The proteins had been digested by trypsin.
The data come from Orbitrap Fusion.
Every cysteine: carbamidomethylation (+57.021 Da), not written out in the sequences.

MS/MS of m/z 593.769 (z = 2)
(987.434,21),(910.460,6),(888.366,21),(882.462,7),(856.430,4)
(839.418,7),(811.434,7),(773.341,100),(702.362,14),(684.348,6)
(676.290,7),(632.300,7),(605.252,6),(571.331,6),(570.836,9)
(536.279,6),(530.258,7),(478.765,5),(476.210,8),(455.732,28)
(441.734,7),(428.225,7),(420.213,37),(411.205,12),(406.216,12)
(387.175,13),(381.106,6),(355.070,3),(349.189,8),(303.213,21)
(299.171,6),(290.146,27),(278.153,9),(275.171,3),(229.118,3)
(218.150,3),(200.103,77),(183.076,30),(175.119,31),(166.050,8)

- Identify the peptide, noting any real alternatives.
  AQVDPAEADDR [high]

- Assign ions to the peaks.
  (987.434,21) [y9],(910.460,6) [none],(888.366,21) [y8],(882.462,7) [none],(856.430,4) [none]
(839.418,7) [none],(811.434,7) [none],(773.341,100) [y7],(702.362,14) [none],(684.348,6) [none]
(676.290,7) [y6],(632.300,7) [none],(605.252,6) [y5],(571.331,6) [none],(570.836,9) [none]
(536.279,6) [none],(530.258,7) [none],(478.765,5) [none],(476.210,8) [y4],(455.732,28) [none]
(441.734,7) [none],(428.225,7) [none],(420.213,37) [none],(411.205,12) [none],(406.216,12) [none]
(387.175,13) [y7(2+)],(381.106,6) [none],(355.070,3) [none],(349.189,8) [none],(303.213,21) [none]
(299.171,6) [b3],(290.146,27) [y2],(278.153,9) [none],(275.171,3) [none],(229.118,3) [none]
(218.150,3) [none],(200.103,77) [b2],(183.076,30) [b2-17],(175.119,31) [y1],(166.050,8) [none]
Apparently also in the isolation window: MRAEITHAMK (2+, m/z 594.30): y2 278.153, y3 349.189, b6 702.362, b7 839.418, b8 910.460